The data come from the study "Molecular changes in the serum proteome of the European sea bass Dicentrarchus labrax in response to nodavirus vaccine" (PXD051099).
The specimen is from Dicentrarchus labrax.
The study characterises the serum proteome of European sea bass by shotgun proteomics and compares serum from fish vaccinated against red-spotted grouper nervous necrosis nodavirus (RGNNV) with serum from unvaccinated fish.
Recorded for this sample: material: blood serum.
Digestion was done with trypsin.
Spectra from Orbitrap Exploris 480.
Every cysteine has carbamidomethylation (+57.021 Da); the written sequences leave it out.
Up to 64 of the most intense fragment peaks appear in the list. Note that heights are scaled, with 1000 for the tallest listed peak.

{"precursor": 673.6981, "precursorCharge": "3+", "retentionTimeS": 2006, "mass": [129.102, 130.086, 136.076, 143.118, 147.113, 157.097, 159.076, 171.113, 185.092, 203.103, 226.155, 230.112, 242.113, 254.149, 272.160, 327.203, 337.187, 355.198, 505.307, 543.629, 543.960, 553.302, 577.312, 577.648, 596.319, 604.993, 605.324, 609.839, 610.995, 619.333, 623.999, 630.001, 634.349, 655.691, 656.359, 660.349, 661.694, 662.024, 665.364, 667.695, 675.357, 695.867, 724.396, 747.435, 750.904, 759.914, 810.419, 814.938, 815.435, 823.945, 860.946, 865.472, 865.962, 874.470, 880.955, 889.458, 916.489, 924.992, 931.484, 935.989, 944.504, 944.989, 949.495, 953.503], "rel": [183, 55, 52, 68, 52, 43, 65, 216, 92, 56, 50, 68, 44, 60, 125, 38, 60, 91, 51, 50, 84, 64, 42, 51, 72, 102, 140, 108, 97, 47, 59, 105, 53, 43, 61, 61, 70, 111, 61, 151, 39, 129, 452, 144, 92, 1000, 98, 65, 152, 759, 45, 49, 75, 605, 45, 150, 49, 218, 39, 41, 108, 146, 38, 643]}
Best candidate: LGTTQATQLRSDLETTRK
ID confidence: 0.99
Mods: none | Theoretical neutral mass: 2018.0756 Da | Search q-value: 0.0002 | Source protein: B30.2/SPRY domain-containing protein (si:ch211-14a17.10, A0A8P4GA14) | Protein's organism: Dicentrarchus labrax
Marked peaks: y1-H2O at 129.102; y1-NH3 at 130.086; a2 at 143.118; y1 at 147.113; int(GT) at 159.076; b2 at 171.113; int(TT-H2O) at 185.092; int(TT) at 203.103; int(TQ) at 230.112; b3-H2O at 254.149; b3 at 272.160; b4-H2O at 355.198; y4 at 505.307; y9^2 at 553.302; y10^2 at 609.839; y5 at 634.349; y11-NH3^2 at 665.364; prec-H2O^3 at 667.695; y12^2 at 724.396; y6 at 747.435; y13-H2O^2 at 750.904; y13^2 at 759.914; y14-H2O^2 at 814.938; y14-NH3^2 at 815.435; y14^2 at 823.945; y15-NH3^2 at 865.962; y15^2 at 874.470; y16^2 at 924.992; y8-H2O at 931.484; y17-H2O^2 at 944.504; y17-NH3^2 at 944.989; y8 at 949.495; y17^2 at 953.503